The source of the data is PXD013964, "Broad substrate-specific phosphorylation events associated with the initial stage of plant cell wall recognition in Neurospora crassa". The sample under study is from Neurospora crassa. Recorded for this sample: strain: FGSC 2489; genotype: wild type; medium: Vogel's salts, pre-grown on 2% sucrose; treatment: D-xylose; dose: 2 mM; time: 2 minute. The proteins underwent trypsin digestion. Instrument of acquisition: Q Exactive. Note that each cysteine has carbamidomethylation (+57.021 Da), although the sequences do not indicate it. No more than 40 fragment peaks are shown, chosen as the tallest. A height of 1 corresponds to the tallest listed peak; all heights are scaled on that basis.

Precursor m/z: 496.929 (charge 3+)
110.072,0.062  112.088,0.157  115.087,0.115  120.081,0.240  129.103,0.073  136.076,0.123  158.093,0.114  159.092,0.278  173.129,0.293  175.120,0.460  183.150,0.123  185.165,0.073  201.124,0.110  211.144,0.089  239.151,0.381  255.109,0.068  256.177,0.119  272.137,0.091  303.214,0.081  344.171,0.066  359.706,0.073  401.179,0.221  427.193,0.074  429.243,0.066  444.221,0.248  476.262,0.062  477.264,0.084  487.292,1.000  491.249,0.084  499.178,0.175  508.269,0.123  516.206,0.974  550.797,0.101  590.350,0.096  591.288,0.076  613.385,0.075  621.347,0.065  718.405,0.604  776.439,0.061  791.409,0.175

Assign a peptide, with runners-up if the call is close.
1. RDEDVRPIFWR | high, 99%

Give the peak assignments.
[(487.292, "y_7++"), (516.206, "b_4"), (718.405, "y_5"), (175.120, "y_1"), (159.092, "immonium W"), (120.081, "immonium F"), (401.179, "b_3"), (499.178, "b_4-NH3"), (112.088, "immonium R-NH3"), (508.269, "y_3"), (183.150, "internal PI-CO"), (256.177, "internal VR"), (158.093, "y_1-NH3"), (272.137, "b_2"), (211.144, "internal PI"), (491.249, "prec-NH3+++"), (359.706, "y_5++"), (255.109, "b_2-NH3"), (344.171, "y_2-NH3"), (429.243, "y_6-NH3++"), (621.347, "y_4")]

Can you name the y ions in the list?
y1, y3, y4, y5 and y7.